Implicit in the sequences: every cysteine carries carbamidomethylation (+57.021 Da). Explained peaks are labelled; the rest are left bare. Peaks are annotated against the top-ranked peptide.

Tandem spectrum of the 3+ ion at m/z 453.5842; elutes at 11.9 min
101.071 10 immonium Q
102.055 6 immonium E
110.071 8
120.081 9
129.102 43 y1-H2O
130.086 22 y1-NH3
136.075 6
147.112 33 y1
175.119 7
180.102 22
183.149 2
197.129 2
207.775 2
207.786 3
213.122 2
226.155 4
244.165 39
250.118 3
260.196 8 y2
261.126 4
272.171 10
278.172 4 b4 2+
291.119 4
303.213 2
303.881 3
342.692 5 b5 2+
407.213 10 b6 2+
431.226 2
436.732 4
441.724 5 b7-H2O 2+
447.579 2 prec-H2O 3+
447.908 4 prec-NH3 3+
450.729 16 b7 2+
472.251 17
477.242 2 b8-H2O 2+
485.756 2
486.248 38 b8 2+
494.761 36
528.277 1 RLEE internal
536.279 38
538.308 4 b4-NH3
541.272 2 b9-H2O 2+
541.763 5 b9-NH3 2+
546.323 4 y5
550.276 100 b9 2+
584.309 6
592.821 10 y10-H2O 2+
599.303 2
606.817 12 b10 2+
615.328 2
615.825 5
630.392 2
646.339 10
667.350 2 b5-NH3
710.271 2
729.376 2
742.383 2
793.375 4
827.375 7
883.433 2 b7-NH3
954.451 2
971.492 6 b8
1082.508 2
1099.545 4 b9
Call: RRLEEESAQLK
Match confidence: 99%
Alternative assignments: none in contention
PTMs: none | Elemental formula: C56H99N19O20 | Error: -0.4 ppm | Matched intensity: 56% | Bonds covered: 7 of 10 | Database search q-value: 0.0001 | Source protein: Rab GTPase-activating protein 1 (RABGAP1, Q9Y3P9) | Measured neutral mass: 1357.731 Da | Residues whose order the peaks leave open: R1-E4

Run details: This sample is of Homo sapiens origin. Experimental condition: material: right atrium biopsy; clinical group: mitral valve regurgitation; fraction: 12. Proteins were cut into peptides with trypsin. MS2 spectra: HCD, acquired on Q Exactive.